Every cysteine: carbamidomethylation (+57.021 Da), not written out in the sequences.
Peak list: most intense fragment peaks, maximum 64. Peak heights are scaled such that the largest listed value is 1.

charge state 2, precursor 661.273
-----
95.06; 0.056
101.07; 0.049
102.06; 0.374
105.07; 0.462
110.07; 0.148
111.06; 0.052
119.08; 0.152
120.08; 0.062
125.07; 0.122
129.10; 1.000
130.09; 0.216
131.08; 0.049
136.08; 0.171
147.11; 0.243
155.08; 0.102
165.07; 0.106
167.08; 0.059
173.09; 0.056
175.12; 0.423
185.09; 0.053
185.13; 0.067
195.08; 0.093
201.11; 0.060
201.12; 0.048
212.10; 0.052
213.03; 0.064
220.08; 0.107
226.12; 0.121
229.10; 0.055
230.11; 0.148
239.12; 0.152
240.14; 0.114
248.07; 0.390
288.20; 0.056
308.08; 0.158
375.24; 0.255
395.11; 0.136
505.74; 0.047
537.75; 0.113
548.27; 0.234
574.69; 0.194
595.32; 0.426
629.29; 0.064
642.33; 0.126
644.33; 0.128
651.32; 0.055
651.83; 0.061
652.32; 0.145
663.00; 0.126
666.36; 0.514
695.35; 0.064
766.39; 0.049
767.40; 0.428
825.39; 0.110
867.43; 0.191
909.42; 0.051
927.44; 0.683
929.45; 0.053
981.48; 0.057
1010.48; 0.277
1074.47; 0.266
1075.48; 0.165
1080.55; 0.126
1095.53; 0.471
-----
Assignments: [(136.08, "imm Y"), (175.12, "y1"), (212.10, "int(TAG-H2O)"), (220.08, "a2"), (230.11, "int(TAG)"), (248.07, "b2"), (288.20, "y2"), (375.24, "y3"), (395.11, "b3"), (505.74, "y9-CH4SO++"), (537.75, "y9++"), (595.32, "y5"), (666.36, "y6"), (767.40, "y7"), (909.42, "y8-H2O"), (927.44, "y8"), (1074.47, "y9")]
Likeliest peptide: SCM(ox)CTAGYSLR
Confidence: confident, 99%
Close rivals: nothing close
PTMs: oxidation on M3
Molecular formula: C51H84N16O19S3
Theoretical neutral mass: 1320.5261 Da
Share of listed intensity explained: 38%
Cleavages seen: 8 of 10
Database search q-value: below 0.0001
Measured neutral mass: 1320.531 Da
Order not fixed by the main ion series: S1-C2, G7-Y8

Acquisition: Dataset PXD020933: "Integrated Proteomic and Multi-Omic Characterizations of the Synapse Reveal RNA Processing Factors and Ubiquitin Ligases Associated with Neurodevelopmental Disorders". Species listed for the study: Homo sapiens and Mus musculus. Experimental condition: strain: hiPSC-derived induced neurons; material: induced neurons; time: 3 weeks; extract: postsynaptic density fraction. Cleaved with trypsin. The instrument was Q Exactive, and the fragmentation method was HCD.